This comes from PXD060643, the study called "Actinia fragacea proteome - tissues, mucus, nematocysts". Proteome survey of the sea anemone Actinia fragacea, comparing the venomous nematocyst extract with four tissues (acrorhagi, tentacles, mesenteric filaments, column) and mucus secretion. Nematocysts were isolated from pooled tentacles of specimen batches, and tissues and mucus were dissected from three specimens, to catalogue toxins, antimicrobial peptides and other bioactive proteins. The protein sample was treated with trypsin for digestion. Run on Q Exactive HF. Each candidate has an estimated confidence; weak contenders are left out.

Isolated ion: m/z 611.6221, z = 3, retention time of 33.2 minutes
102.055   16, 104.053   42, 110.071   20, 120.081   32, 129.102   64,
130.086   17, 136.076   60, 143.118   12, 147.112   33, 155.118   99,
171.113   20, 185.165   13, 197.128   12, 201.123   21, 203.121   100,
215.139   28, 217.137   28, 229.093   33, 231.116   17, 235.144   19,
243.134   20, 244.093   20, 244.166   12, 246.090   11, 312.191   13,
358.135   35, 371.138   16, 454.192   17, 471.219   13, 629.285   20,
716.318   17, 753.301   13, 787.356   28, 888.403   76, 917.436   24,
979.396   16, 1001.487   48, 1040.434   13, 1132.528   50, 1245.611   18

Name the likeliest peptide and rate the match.
VMNNELMITASHESEK - almost certain

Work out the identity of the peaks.
102.055 -> Imm-E | 104.053 -> Imm-M | 110.071 -> Imm-H | 129.102 -> y1-H2O | 130.086 -> y1-NH3 | 147.112 -> y1 | 197.128 -> internal-IT-H2O | 203.121 -> a2 | 215.139 -> internal-IT | 229.093 -> internal-NN | 231.116 -> b2 | 243.134 -> internal-EL | 244.093 -> internal-NE | 246.090 -> internal-MN | 358.135 -> internal-NNE | 471.219 -> internal-NNEL | 629.285 -> y5 | 716.318 -> y6 | 787.356 -> y7 | 888.403 -> y8 | 1001.487 -> y9 | 1132.528 -> y10 | 1245.611 -> y11